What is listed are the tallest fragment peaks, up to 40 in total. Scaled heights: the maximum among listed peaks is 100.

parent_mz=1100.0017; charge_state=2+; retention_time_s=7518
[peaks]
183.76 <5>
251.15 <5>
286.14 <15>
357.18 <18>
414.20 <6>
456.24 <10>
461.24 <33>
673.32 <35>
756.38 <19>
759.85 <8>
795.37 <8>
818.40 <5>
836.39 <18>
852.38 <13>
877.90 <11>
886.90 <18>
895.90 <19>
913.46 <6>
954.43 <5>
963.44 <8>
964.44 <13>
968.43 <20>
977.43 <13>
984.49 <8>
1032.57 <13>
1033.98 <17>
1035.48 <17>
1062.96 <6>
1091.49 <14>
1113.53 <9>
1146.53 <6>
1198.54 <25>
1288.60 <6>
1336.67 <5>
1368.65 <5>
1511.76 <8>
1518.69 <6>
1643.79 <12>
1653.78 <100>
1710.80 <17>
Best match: HIQSNHGLSGDAATEANSYIN
Match confidence: 90%
Modified residues: none
Formula: C91H139N29O35
Precursor error: -4.5 ppm
Share of listed intensity explained: 31%
Bond coverage: 9 of 20
Observed mass: 2197.989 Da
Termini: one end was not made by the enzyme
Order taken from the database: H1-I2, Q3-D11, T14-E15
Ion assignments: b2 251.15 | b11 1146.53 | b13 1288.60 | b15 1518.69 | b15 2+ 759.85 | b16 2+ 795.37 | b17 2+ 852.38 | b18 2+ 895.90 | b19 2+ 977.43 | b20 2+ 1033.98 | y9-H2O 964.44 | y10-H2O 1035.48 | b18-H2O 2+ 886.90 | b19-H2O 2+ 968.43 | precursor-NH3 2+ 1091.49

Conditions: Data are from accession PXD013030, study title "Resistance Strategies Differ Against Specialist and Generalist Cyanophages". The enzyme used for digestion was trypsin. Fragmentation was carried out by HCD, with Q Exactive as the instrument.